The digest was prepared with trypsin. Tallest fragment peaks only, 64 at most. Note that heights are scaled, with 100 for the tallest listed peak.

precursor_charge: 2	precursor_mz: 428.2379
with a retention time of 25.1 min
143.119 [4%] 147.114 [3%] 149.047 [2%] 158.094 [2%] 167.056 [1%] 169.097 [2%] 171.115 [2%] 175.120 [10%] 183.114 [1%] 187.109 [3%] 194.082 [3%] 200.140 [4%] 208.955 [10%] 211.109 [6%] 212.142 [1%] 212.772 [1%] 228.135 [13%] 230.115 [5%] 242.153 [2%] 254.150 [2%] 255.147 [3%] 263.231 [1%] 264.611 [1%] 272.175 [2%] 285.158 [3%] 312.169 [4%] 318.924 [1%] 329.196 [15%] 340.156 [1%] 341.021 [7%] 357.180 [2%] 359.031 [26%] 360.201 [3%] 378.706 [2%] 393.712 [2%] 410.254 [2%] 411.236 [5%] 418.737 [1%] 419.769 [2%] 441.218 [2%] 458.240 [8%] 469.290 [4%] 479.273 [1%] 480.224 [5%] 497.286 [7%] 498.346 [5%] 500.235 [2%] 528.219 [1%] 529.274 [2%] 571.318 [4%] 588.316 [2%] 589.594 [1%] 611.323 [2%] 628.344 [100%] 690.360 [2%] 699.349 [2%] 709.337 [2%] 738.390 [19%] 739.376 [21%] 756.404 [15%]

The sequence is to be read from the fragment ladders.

Converting the precursor at m/z 428.2379 (2+) to neutral mass gives 854.461 Da.

y ladder from the C-terminus, baseline water + proton = 19.018:
y1 175.120: +156.102 = R
y2 272.175: +97.055 = P
y3 329.196: +57.021 = G
y4 458.240: +129.044 = E
y5 571.318: +113.078 = L/I
y6 628.344: +57.026 = G
y7 756.404: +128.060 = Q
What is left from the last y ion to MH+: 99.06 = V

For the b series, read from the N-terminus and start from a proton (1.007):
b2 228.135: +227.128 = a mass that would fit A + R, or L/I + N, or Q + V
b3 285.158: +57.023 = G

The sequence assigned to this spectrum is VQGLEGPR, and its computed mass is 854.461 Da. The steps do not tell L from I, so the letters chosen there are not shown by the ladders.

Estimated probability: 0.99
Fragment ions:
y6 628.344
y7-NH3 739.376
y7-H2O 738.390
y7 756.404
y3 329.196
b2 228.135
y1 175.120
y4 458.240
b2-NH3 211.109
a2 200.140
y3-NH3 312.169
internal GL-CO 143.119
y5 571.318
b3 285.158
y2-NH3 255.147
y1-NH3 158.094
y7^2 378.706
y2 272.175
y6-NH3 611.323
internal GL 171.115
internal GLEG 357.180